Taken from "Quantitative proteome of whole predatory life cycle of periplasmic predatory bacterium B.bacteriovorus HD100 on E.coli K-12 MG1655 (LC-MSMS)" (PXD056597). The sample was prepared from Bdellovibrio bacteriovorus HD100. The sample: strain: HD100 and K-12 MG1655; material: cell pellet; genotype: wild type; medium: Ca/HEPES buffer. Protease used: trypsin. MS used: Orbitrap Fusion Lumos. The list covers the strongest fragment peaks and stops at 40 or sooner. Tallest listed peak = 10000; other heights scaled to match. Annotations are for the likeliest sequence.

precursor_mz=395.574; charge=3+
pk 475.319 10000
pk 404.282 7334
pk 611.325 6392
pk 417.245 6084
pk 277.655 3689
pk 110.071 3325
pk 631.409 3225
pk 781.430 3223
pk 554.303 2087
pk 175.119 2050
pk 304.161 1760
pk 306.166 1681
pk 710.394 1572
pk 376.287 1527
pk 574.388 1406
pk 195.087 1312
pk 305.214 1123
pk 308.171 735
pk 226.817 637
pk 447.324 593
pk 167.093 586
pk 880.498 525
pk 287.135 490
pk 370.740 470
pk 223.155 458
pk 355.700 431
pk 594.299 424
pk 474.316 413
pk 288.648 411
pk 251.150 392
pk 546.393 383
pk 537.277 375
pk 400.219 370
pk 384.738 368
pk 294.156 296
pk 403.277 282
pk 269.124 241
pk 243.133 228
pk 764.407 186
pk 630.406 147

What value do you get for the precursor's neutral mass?
1183.700 Da, calculated as (m/z − 1.00728) × 3.

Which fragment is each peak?
y1 +R = 175.119, y2 +E = 304.161, y3 +I = 417.245, y4 +H = 554.303, y4++ = 277.655, y5 +G = 611.325, y5++ = 306.166, y6 +V = 710.394, y6++ = 355.700, y7 +A = 781.430, b1 +(+304.21)-V = 404.282, b2 +A = 475.319, b3 +V = 574.388, b4 +G = 631.409, b5++ +H = 384.738, y2-NH3 = 287.135, y3-NH3 = 400.219, y4-NH3 = 537.277, y5-NH3 = 594.299, y7-NH3 = 764.407, a1 = 376.287, a2 = 447.324, a3 = 546.393, internal GH-CO = 167.093, internal GH = 195.087, internal HI-CO = 223.155, internal IE = 243.133, internal HI = 251.150, internal VGH = 294.156, internal GHI = 308.171, imm H = 110.071, whole tag = 305.214

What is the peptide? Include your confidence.
(+304.21)-VAVGHIER - very high, 99%

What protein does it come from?
Oxidoreductase family protein (Bd1496, Q6MMX6), residues 117 to 124.